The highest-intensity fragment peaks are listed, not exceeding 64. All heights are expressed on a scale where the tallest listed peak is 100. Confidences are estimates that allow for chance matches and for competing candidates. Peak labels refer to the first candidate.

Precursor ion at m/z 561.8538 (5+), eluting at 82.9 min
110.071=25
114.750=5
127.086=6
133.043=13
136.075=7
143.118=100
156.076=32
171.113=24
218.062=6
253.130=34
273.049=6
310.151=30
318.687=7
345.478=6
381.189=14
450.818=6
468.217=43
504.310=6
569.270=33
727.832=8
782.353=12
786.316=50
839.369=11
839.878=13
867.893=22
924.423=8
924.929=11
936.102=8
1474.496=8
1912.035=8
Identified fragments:
y1 +H 156.076
y2 +P 253.130
y3 +G 310.151
y4 +A 381.189
y5 +S 468.217
y6 +T 569.270
y8 +GC[Carbamidomethyl] 786.316
b2 +GL 171.113
b17^2 924.423
a2 143.118
Imm-H 110.071
Imm-C(cam) 133.043
b17^2+i 924.929
Peptide matches:
#1 GLTEGLHGFHVHEFGDNTAGC[Carbamidomethyl]TSAGPH (90%)
Modified residues: carbamidomethylation on C21
Chemical formula: C120H173N37O40S
Error: -1.2 ppm
Cleavages seen: 9 of 26
Source protein: Superoxide dismutase [Cu-Zn] (SOD1, P00441)
Observed mass: 2804.233 Da
Order not shown by the fragments: G1-L2, T3-N17, T18-A19, G20-C21

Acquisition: Species sampled: Homo sapiens. Fragmented by HCD.